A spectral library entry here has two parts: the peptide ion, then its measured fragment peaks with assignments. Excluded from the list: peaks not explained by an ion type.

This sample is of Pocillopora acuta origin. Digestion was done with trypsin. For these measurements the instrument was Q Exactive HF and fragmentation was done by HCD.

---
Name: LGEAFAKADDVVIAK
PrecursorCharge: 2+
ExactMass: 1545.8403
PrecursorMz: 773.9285
Mz: [120.081,129.102,130.086,143.118,147.113,157.134,159.076,171.113,185.129,187.071,200.139,201.087,201.123,218.150,258.108,300.156,331.234,371.191,589.299,624.360,699.375,717.394,741.416,759.430,760.437,788.426,813.441,830.469,958.564,1018.483,1029.594,1117.552,1176.674,1216.619]
h: [31,100,13,7,31,7,6,16,7,10,13,9,12,35,11,12,17,11,7,6,10,11,8,7,7,6,9,14,14,15,21,19,8,22]
label: ["immonium F","y1-H2O","y1-NH3","a2","y1","internal-IA-CO","internal-GE-CO","b2","internal-IA","internal-GE","y2-H2O","internal-EA","y2-NH3","y2","internal-GEA","b3","y3","b4","b6","y12^2","b7-H2O","b7","y7-H2O","y7","a8","b8","y8-NH3","y8","y9","b10","y10","b11","y11","b12"]
Probability: 0.99

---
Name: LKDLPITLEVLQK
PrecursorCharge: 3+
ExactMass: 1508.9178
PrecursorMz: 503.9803
Mz: [129.102,130.087,147.113,257.160,258.145,275.169,284.178,342.202,357.215,388.255,454.268,470.301,487.315,567.353,598.353,616.367,680.431,729.454,763.476,781.477,830.500]
h: [100,10,18,7,18,12,8,10,9,17,15,16,64,19,8,34,8,23,10,7,25]
label: ["y1-H2O","y1-NH3","y1","y2-H2O","y2-NH3","y2","b5^2","internal-LEV","b3","y3","internal-KDLP","b4","y4","b5","y5-H2O","y5","b6","y6","b7-H2O","b7","y7"]
Probability: 0.99

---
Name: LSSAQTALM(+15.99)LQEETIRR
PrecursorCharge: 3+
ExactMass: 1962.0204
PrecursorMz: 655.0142
Mz: [173.128,175.119,183.113,201.123,270.145,620.856,652.855,688.373,706.895,738.896,770.927,794.414,802.926,806.448,829.437,838.441,849.959,873.454,881.961,893.477,916.473,925.476]
h: [54,37,21,46,34,14,22,40,67,84,54,29,58,35,22,36,100,15,74,76,13,72]
label: ["a2","y1","b2-H2O","b2","b3-H2O","y10-CH4SO^2","y10^2","y11^2","y12-CH4SO^2","y12^2","y13-CH4SO^2","y13-NH3^2","y13^2","y14-CH4SO^2","y14-H2O^2","y14^2","y15-CH4SO^2","y15-NH3^2","y15^2","y16-CH4SO^2","y16-H2O^2","y16^2"]
Probability: 0.99